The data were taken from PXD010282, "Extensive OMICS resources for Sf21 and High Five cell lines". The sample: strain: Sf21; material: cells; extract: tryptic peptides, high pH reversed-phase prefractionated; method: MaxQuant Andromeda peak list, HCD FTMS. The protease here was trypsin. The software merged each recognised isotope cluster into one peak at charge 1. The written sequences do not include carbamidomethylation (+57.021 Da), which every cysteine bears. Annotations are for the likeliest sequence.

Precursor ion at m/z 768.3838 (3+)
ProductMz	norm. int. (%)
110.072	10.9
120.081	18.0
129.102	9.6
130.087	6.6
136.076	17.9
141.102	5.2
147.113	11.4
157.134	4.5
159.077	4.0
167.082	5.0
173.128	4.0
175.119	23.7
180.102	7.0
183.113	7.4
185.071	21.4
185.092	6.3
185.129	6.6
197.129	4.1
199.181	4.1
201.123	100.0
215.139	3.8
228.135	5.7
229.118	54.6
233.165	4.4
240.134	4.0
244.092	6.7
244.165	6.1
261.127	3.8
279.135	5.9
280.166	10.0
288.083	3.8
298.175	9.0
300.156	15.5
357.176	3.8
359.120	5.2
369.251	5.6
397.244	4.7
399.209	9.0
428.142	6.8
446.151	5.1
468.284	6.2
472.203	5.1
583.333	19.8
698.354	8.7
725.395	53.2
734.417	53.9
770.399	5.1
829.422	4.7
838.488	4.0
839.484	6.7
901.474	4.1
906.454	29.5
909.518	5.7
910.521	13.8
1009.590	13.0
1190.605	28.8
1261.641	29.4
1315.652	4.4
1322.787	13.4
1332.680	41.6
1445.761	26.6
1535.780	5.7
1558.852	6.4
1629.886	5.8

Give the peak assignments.
175.119 y1 +R, 399.209 y3 +SH, 583.333 y5 +AL, 698.354 y6 +D, 906.454 y8 +HA, 1190.605 y11 +GNL, 1261.641 y12 +A, 1332.680 y13 +A, 1445.761 y14 +L, 1558.852 y15 +L, 1629.886 y16 +A, 901.474 y18^2 +GD, 229.118 b2 +DL, 300.156 b3 +A, 1315.652 y13-17, 201.123 a2, 157.134 int LA-28, 159.077 int AS, 185.129 int LA, 228.135 int NL, 244.092 int GDA, 288.083 int DGD, 357.176 int GDAL, 359.120 int DGDA, 369.251 int ALLA, 110.072 immonium H

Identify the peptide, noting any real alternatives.
DLASDGDALLAAGNLHADALSHR
Conf.: 99%
Could also be: none in contention

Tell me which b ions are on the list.
b2 and b3.